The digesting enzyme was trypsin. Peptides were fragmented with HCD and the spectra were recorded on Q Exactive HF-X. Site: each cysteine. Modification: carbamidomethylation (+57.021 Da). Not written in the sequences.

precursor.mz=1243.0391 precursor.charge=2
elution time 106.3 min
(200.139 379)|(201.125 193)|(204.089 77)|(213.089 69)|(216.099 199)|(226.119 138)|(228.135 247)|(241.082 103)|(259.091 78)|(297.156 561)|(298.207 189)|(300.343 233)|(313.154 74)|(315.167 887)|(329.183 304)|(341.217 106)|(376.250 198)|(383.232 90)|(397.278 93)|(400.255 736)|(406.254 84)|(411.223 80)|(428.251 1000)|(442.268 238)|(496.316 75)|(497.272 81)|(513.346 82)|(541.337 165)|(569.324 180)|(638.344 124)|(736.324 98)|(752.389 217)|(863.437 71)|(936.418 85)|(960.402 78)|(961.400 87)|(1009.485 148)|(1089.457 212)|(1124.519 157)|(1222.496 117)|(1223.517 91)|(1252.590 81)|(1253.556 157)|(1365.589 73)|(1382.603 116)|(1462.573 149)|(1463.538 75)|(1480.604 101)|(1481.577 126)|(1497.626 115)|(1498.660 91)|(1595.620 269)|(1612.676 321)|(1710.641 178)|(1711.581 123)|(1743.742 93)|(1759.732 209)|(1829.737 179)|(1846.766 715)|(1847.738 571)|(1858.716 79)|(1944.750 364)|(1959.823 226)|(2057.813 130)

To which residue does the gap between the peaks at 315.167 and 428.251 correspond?
It works out to 113.084, which fits leucine or isoleucine (L/I) (residue mass 113.084).

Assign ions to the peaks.
internal NI-28 = 200.139; b2 = 201.125; internal TN = 216.099; internal NI = 228.135; b3-18 = 297.156; y2 = 298.207; b3 = 315.167; internal TNI = 329.183; internal NII = 341.217; y3 = 397.278; a4 = 400.255; b4-17 = 411.223; b4 = 428.251; internal TNII = 442.268; a5 = 513.346; b5 = 541.337; y5 = 569.324; y6-98 = 638.344; y6 = 736.324; y7-98 = 752.389; y8-18 = 960.402; y8-17 = 961.400; y9-98 = 1009.485; y9-18 = 1089.457; y10-98 = 1124.519; y10 = 1222.496; y11-98 = 1253.556; y12-98 = 1382.603; y12-18 = 1462.573; y12-17 = 1463.538; y12 = 1480.604; y13-98 = 1497.626; y13 = 1595.620; y14-98 = 1612.676; y14 = 1710.641; y15-98 = 1759.732; y16-98 = 1846.766; y16 = 1944.750; y17-98 = 1959.823; y17 = 2057.813

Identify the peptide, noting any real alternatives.
VTNIISFDDEEDEQNS[+79.9663]GDVFK[+4.0251] - confident

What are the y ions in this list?
y2, y3, y5, y6, y10, y12, y13, y14, y16 and y17.